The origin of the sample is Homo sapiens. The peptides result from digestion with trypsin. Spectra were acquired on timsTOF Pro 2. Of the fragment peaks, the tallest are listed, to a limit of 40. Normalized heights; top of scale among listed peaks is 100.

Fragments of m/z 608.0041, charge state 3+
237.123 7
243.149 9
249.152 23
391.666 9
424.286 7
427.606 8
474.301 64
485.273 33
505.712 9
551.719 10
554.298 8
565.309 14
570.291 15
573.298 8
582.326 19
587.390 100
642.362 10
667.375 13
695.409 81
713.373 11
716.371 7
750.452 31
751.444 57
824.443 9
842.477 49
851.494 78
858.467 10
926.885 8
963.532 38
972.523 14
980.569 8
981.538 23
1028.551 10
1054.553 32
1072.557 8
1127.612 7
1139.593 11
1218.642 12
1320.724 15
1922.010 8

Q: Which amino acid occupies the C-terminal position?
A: R (arginine).

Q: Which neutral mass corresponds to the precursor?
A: M = (m/z − 1.00728) × 3 = 1820.990 Da.

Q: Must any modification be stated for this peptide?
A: No.

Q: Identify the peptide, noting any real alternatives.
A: KNLEPLFETYLSVLR - 99%

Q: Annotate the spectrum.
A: 474.301 = y4, 587.390 = y5 +L, 750.452 = y6 +Y, 851.494 = y7 +T, 1127.612 = y9 +FE, 565.309 = y14³⁺, 243.149 = b2 +KN, 485.273 = b4 +LE, 582.326 = b5 +P, 695.409 = b6 +L, 842.477 = b7 +F, 1072.557 = b9 +ET, 824.443 = b14²⁺, 1320.724 = y11-NH3, 1054.553 = b9-H2O